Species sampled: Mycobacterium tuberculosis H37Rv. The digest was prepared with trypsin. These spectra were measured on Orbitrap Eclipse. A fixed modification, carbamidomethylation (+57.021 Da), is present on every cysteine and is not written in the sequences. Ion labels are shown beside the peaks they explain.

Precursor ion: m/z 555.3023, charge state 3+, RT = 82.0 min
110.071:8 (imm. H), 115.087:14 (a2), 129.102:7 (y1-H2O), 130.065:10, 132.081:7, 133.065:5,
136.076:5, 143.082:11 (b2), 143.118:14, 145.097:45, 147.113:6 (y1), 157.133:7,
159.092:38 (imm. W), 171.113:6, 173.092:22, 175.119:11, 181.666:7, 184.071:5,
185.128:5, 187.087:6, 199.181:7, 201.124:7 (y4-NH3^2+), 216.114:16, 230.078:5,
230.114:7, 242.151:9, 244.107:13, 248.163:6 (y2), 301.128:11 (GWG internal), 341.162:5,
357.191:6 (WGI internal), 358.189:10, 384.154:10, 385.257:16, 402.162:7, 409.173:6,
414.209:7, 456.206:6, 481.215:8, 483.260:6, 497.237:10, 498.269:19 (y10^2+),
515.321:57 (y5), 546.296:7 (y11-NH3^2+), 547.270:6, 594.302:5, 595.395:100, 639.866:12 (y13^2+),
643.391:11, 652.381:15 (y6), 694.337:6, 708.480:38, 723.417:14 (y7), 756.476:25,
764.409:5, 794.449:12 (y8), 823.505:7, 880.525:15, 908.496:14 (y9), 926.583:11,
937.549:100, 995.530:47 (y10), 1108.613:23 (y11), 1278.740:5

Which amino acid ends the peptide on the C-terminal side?
Lysine (K).

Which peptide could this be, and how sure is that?
AAGWGIISNAAHPGLTK
ID confidence: 99%
Next best: -
Likely also present: TAGGDLPLPLR/2 at m/z 555.32, with b2 173.092, y1 175.119, b3 230.114, y3 385.257, b5 402.162, y5 595.395, y6 708.480, y7 823.505, y8 880.525, y9 937.549